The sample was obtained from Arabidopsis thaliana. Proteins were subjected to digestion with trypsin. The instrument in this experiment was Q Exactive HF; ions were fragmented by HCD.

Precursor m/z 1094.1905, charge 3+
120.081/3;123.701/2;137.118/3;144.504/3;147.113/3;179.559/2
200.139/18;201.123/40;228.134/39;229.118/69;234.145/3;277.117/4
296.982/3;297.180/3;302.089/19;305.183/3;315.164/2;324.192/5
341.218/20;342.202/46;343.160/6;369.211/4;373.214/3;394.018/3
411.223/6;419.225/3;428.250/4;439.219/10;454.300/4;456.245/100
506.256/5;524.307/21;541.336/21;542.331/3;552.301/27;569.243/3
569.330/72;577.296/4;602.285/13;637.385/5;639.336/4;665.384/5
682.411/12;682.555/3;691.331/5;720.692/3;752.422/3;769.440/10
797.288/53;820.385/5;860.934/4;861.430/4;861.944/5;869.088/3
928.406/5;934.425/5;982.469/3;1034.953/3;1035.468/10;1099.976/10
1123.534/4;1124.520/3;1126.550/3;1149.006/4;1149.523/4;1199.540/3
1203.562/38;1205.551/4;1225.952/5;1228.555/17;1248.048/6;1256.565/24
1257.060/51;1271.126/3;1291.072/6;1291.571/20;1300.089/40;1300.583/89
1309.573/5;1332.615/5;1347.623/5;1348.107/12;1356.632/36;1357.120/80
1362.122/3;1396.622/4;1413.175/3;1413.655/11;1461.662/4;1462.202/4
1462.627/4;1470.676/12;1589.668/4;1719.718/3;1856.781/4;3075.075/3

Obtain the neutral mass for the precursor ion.
3279.550 Da, from (m/z − 1.00728) × 3.

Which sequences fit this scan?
{"DLLNILSGGTVENVHEQEEPATNENASNASK": "99%"}

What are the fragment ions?
* 147.11 = y1
* 200.14 = int(LN-28)
* 201.12 = a2
* 228.13 = int(LN)
* 229.12 = b2
* 234.15 = y2
* 305.18 = y3
* 315.16 = int(LSGG)
* 324.19 = b3-18
* 341.22 = int(LLN)
* 342.20 = b3
* 343.16 = int(VEN)
* 419.23 = y4
* 428.25 = a4
* 439.22 = b4-17
* 454.30 = int(LLNI)
* 456.25 = b4
* 506.26 = y5
* 541.34 = a5
* 552.30 = b5-17
* 569.33 = b5
* 577.30 = y6
* 602.29 = y12^2+
* 665.38 = b6-17
* 682.41 = b6
* 691.33 = y7
* 752.42 = b7-17
* 769.44 = b7
* 820.39 = y8
* 928.41 = y17^2+
* 934.43 = y9
* 1034.95 = y19^2+
* 1035.47 = y10
* 1123.53 = b21^2+
* 1149.01 = y21^2+
* 1199.54 = y22^2+
* 1203.56 = y12
* 1248.05 = y24-17^2+
* 1256.57 = y24^2+
* 1257.06 = y24^2+ isotope
* 1291.07 = y25-18^2+
* 1291.57 = y25-17^2+
* 1300.09 = y25^2+
* 1300.58 = y25^2+ isotope
* 1332.62 = y13
* 1347.62 = y26-18^2+
* 1348.11 = y26-17^2+
* 1356.63 = y26^2+
* 1413.18 = y27^2+
* 1461.66 = y14

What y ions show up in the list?
y1, y2, y3, y4, y5, y6, y7, y8, y9, y10, y12, y13, y14, y17, y19, y21, y22, y24, y25, y26 and y27.

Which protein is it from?
TAFII55 protein conserved region domain-containing protein (At1g55300, A0A5S9WMI4), residues 133 to 163; the same sequence is also encoded elsewhere (other genes: 1).

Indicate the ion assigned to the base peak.
Ion b4 is the peak at m/z 456.245: the first 4 residues (DLLN), charge 1+.

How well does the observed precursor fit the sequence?
A theoretical m/z of 1094.1903 puts the error at +0.2 ppm.